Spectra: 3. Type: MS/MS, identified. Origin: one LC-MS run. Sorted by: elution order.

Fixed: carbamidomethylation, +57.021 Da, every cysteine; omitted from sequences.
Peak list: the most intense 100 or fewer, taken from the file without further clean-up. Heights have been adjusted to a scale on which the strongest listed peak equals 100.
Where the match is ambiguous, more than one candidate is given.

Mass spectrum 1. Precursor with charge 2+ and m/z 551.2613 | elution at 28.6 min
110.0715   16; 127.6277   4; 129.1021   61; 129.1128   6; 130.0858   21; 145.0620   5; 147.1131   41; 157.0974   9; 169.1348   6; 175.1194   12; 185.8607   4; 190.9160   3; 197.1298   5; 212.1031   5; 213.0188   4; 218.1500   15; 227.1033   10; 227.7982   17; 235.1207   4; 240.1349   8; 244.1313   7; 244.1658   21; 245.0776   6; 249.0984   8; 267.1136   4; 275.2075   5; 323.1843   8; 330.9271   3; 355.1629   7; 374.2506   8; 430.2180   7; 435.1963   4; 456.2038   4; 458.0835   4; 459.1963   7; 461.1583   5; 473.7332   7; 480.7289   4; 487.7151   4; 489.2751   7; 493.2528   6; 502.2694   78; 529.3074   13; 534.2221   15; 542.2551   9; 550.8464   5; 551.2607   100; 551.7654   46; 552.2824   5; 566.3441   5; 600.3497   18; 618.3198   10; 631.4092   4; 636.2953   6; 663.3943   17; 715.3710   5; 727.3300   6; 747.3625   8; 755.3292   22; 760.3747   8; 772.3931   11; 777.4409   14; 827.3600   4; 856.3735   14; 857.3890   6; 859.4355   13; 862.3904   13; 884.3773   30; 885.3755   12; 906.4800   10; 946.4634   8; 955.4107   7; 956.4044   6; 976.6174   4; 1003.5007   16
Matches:
1) [-17.0265]-QKDEEDKAR	90%
Fragment assignments: 129.11 (Imm-R); 175.12 (y1); 240.13 (b2); 355.16 (b3); 374.25 (y3); 489.28 (y4); 542.26 (parent-H2O++); 551.26 (parent++); 551.77 (parent++ iso1); 618.32 (y5); 747.36 (y6); 856.37 (b7); 862.39 (y7)

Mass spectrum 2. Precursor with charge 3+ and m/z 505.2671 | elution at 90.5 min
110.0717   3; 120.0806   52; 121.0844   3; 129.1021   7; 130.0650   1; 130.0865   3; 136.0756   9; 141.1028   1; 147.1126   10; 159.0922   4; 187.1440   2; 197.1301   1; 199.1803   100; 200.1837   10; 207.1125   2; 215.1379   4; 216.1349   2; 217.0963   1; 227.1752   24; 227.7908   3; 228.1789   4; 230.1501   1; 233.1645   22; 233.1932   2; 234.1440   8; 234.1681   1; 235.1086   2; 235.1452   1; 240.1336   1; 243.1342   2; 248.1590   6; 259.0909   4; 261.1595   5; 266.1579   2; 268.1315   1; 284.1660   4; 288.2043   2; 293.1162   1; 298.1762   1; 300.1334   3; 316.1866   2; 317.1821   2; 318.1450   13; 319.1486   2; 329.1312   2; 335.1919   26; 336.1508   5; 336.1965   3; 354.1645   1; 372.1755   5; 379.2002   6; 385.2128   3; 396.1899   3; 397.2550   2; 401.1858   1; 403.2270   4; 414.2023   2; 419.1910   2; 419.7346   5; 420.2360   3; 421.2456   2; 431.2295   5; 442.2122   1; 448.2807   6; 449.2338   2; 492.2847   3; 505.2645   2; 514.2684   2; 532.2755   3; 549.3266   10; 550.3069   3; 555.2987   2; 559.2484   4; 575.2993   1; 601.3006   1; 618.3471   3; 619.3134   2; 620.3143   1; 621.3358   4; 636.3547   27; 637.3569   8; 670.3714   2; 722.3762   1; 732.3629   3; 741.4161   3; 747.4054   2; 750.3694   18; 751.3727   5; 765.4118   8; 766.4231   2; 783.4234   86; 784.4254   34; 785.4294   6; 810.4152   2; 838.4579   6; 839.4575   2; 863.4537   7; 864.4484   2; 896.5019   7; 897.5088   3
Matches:
1) QGVEYVPACLLHK	90%
Fragment assignments: 110.07 (Imm-H); 129.10 (y1-H2O); 130.09 (y1-NH3); 136.08 (Imm-Y); 147.11 (y1); 268.13 (b3-NH3); 396.19 (b4-H2O); 397.26 (y3); 414.20 (b4); 419.73 (y7++); 420.24 (y7++ iso1); 505.26 (parent+++); 559.25 (b5-H2O); 670.37 (y5); 741.42 (y6); 838.46 (y7); 839.46 (y7 iso1)
Further peaks fit a co-eluting peptide: LIFSTITSK [z=2] - 227.18 (b2); 234.14 (y2); 335.19 (y3); 448.28 (y4); 549.33 (y5); 636.35 (y6); 783.42 (y7)

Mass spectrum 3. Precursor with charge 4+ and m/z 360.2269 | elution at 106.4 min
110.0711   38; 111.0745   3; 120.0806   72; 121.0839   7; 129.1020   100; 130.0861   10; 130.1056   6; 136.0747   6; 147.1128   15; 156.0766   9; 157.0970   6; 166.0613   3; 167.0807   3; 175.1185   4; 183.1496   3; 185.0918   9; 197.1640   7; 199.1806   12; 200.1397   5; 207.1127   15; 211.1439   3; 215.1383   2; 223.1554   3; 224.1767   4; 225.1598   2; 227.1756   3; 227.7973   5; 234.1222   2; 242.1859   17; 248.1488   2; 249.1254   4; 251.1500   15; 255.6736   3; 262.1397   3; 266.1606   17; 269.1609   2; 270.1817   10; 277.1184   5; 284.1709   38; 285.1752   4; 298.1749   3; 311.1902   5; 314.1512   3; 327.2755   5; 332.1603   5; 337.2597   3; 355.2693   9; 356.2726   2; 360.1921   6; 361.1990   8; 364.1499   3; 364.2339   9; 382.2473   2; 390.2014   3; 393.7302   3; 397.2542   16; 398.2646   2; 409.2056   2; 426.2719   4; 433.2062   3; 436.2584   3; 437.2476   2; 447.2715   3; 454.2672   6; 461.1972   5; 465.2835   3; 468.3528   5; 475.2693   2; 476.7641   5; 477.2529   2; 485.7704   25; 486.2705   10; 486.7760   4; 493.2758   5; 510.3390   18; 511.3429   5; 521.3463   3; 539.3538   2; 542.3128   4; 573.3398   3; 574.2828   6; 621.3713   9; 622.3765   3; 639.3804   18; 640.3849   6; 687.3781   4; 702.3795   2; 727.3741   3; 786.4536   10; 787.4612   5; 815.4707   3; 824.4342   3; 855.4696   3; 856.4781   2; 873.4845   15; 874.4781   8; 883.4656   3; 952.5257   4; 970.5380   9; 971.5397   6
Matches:
1) ILKLPSFELLHK	99%
Fragment assignments: 110.07 (Imm-H); 111.07 (Imm-H iso1); 120.08 (Imm-F); 121.08 (Imm-F iso1); 129.10 (y1-H2O); 130.09 (y1-NH3); 130.11 (y1-H2O iso1); 147.11 (y1); 157.10 (internal-PS-CO); 167.08 (internal-PS-H2O); 183.15 (internal-LP-CO); 185.09 (internal-PS); 199.18 (a2); 211.14 (internal-LP); 223.16 (internal-LH-CO); 227.18 (b2); 242.19 (internal-LK); 249.13 (internal-FE-CO); 251.15 (internal-LH); 255.67 (y4++); 266.16 (y2-H2O); 277.12 (internal-FE); 284.17 (y2); 285.18 (y2 iso1); 298.17 (internal-LPS); 311.19 (y5-H2O++); 314.15 (internal-PSF-H2O); 327.28 (a3); 332.16 (internal-PSF); 337.26 (b3-H2O); 355.27 (b3); 356.27 (b3 iso1); 364.15 (internal-SFE); 364.23 (internal-LLH); 390.20 (internal-FEL); 393.73 (y6++); 397.25 (y3); 426.27 (internal-KLPS); 437.25 (y7++); 468.35 (b4); 476.76 (y8-H2O++); 477.25 (y8-NH3++); 485.77 (y8++); 486.27 (y8++ iso1); 486.78 (y8++ iso2); 493.28 (internal-ELLH); 510.34 (y4); 511.34 (y4 iso1); 542.31 (y9++); 574.28 (internal-PSFEL); 621.37 (y5-H2O); 622.38 (y5-H2O iso1); 639.38 (y5); 640.38 (y5 iso1); 786.45 (y6); 787.46 (y6 iso1); 855.47 (y7-H2O); 856.48 (y7-H2O iso1); 873.48 (y7); 952.53 (y8-H2O); 970.54 (y8); 971.54 (y8 iso1)

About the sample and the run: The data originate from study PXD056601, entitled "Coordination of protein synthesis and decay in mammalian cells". The origin of the sample is Mus musculus. The enzyme used for digestion was trypsin. The fragmentation method was HCD, and the measurements were made on Orbitrap Exploris 480.